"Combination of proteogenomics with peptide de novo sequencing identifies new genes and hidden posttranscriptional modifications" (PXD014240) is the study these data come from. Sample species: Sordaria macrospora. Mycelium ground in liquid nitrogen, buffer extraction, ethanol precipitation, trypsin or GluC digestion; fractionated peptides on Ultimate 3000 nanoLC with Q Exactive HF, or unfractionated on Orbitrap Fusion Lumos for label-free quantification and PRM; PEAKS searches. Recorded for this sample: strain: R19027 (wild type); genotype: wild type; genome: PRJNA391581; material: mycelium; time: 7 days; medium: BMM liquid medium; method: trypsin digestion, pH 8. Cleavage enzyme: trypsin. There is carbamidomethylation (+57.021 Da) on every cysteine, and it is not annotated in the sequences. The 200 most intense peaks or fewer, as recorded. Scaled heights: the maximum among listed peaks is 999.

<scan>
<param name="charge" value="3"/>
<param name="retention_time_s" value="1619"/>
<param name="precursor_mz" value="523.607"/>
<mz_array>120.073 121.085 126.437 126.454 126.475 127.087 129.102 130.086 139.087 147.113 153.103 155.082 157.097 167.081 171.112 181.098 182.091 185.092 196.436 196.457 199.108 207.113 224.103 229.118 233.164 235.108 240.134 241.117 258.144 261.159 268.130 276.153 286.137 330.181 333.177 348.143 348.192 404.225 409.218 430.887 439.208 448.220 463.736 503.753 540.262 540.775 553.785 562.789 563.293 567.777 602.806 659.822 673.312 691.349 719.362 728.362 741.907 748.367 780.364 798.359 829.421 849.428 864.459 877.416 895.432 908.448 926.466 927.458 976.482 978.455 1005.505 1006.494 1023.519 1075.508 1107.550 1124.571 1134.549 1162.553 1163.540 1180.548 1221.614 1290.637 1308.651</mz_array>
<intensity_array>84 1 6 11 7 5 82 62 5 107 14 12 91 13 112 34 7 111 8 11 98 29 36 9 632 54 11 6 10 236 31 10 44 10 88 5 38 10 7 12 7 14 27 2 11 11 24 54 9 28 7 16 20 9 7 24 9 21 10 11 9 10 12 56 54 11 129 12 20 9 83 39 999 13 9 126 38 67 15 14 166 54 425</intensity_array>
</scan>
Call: LFSPTPPRPNEGEK
Estimated confidence: confident, 99%
Modifications: none | Elemental formula: C70H109N19O22 | Calculated mass: 1567.7995 Da | Share of listed intensity explained: 85% | Bonds covered: 11 of 13 | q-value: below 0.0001 | Species: Sordaria macrospora | Observed mass: 1567.799 Da
Fragment assignments: 129.10: y1-H2O; 130.09: y1-NH3; 147.11: y1; 157.10: internal-SP-CO; 167.08: internal-SP-H2O; 171.11: internal-PT-CO; 181.10: internal-PT-H2O; 185.09: internal-SP; 199.11: internal-PT; 207.11: internal-FS-CO; 233.16: a2; 235.11: internal-FS; 258.14: y2-H2O; 261.16: b2; 268.13: internal-SPT-H2O; 276.15: y2; 286.14: internal-SPT; 330.18: b3-H2O; 333.18: y3; 348.19: b3; 463.74: y8++; 503.75: y9-NH3++; 553.79: y10-H2O++; 562.79: y10++; 563.29: y10++ 13C; 602.81: y11-NH3++; 673.31: y6; 691.35: internal-PPRPNE; 719.36: y13-H2O++; 728.36: y13++; 829.42: y7; 908.45: y8-H2O; 926.47: y8; 1005.51: y9-H2O; 1006.49: y9-NH3; 1023.52: y9; 1107.55: y10-NH3; 1124.57: y10; 1221.61: y11; 1290.64: y12-H2O; 1308.65: y12